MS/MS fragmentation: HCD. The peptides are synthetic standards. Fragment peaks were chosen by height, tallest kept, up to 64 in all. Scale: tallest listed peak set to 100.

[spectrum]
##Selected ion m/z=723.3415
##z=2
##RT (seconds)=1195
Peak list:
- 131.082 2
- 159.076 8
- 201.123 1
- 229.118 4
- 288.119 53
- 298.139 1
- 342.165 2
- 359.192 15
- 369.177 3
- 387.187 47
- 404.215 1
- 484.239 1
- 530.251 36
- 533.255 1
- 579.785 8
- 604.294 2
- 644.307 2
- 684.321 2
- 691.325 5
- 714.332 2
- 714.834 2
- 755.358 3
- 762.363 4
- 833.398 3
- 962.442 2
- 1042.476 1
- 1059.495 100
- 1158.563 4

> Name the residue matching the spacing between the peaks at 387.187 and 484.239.
That is a gap of 97.052, so it matches proline (P) (residue mass 97.053).

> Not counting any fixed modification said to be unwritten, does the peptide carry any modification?
None to report.

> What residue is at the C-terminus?
Lysine, written K.

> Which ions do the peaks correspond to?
{"y3+": 404.215, "y4+": 533.255, "y5+": 604.294, "y6+": 691.325, "y7+": 762.363, "y8+": 833.398, "y9+": 962.442, "y10+": 1059.495, "y10++": 530.251, "y11+": 1158.563, "y11++": 579.785, "y12++": 644.307, "b2+": 159.076, "b3+": 288.119, "b4+": 387.187, "b5+": 484.239, "b7+": 684.321, "b8+": 755.358, "b11+": 1042.476, "b4-H2O+": 369.177, "a2+": 131.082, "a4+": 359.192, "parent-H2O++": 714.332, "parent-NH3++": 714.834, "internal EV-CO": 201.123, "internal EV": 229.118, "internal PEA": 298.139}

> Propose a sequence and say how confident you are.
SAEVPEAASAEEQK
How sure: almost certain, 99%

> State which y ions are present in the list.
y3, y4, y5, y6, y7, y8, y9, y10, y11 and y12.